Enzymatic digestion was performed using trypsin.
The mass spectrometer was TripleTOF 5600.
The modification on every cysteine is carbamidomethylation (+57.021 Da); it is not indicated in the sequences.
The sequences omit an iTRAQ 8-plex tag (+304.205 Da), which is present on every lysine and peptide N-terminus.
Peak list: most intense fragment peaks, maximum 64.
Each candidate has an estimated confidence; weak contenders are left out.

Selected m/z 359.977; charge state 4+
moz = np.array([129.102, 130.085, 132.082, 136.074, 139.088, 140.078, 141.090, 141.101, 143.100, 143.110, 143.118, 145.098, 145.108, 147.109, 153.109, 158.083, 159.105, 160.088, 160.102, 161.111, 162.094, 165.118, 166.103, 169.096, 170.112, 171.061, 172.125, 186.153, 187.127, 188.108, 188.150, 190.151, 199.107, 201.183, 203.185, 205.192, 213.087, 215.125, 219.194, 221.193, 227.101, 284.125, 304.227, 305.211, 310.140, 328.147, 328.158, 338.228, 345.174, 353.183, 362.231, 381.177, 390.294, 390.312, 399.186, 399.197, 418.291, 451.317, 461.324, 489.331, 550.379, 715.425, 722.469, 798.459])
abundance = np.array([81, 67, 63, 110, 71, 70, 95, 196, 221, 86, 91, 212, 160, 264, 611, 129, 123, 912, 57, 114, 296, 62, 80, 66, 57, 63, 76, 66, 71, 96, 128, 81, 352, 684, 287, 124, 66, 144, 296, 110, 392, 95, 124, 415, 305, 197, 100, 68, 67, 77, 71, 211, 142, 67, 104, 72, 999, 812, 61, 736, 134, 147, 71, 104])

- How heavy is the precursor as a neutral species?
  M = (m/z − 1.00728) × 4 = 1435.879 Da.

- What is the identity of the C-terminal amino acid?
  That is lysine (K).

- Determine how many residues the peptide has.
  Number of residues: 8.

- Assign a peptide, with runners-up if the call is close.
  IAPETAVK [0.99]

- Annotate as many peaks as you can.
  418.291 b1, 451.317 y1, 489.331 b2, 305.211 cleaved tag, 310.140 PET-H2O internal, 328.147 PET internal, 715.425 b4, 390.294 a1, 550.379 y2, 399.186 APET internal, 798.459 b5-H2O, 722.469 y4

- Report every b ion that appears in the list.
  b1, b2 and b4.

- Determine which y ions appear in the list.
  y1, y2 and y4.

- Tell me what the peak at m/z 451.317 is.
  The m/z 451.317 peak is y1, meaning the last residue (K), charge 1+.

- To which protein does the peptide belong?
  Mitochondrial adenyl nucleotide antiporter SLC25A24 (Slc25a24, Q8BMD8), residues 259 to 266.